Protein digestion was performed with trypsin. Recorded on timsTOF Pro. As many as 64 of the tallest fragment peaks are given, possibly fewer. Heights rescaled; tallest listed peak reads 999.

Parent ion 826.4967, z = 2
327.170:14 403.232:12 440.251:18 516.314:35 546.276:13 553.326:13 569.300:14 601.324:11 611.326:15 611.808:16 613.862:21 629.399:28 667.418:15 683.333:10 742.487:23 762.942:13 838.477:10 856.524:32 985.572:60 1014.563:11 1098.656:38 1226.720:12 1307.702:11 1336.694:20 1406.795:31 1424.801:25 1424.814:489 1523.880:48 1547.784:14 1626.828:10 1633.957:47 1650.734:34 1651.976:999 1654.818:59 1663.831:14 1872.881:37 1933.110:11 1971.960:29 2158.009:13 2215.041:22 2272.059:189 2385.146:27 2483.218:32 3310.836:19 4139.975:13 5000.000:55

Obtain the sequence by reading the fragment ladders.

Taking the precursor at m/z 826.4967 with its charge of 2+, we get a neutral mass of 1650.979 Da.

Beginning at water plus a proton (19.018), read the y ions from the C-terminus:
y? 403.232: +384.214 = a gap that this step does not resolve
y? 516.314: +113.082 = L/I
y? 629.399: +113.085 = L/I
y? 742.487: +113.088 = L/I
y? 856.524: +114.037 = N
y? 985.572: +129.048 = E
y? 1098.656: +113.084 = L/I
y? 1226.720: +128.064 = Q
y? 1424.814: +198.094 = tentatively P + T, order unknown
y? 1523.880: +99.066 = V
From the final y ion to the full peptide (MH+): 128.11 = K

Putting the steps together: KV<198.094>QLENLLL<384.214>. This is not a full sequence. Read L as L or I.

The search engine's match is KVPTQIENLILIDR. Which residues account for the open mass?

198.094 = PT (calculated 198.100)
384.214 = IDR (calculated 384.212)
Total: 1650.967 Da calculated, 1650.979 Da from the precursor.

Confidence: 99%
Peak labels: 327.17: int. PTQ; 403.23: y3+; 440.25: int. PTQI; 516.31: y4+; 613.86: y10++; 629.40: y5+; 667.42: b6+; 742.49: y6+; 856.52: y7+; 985.57: y8+; 1098.66: y9+; 1226.72: y10+; 1406.80: y12-H2O+; 1424.81: y12+; 1523.88: y13+; 1651.98: precursor+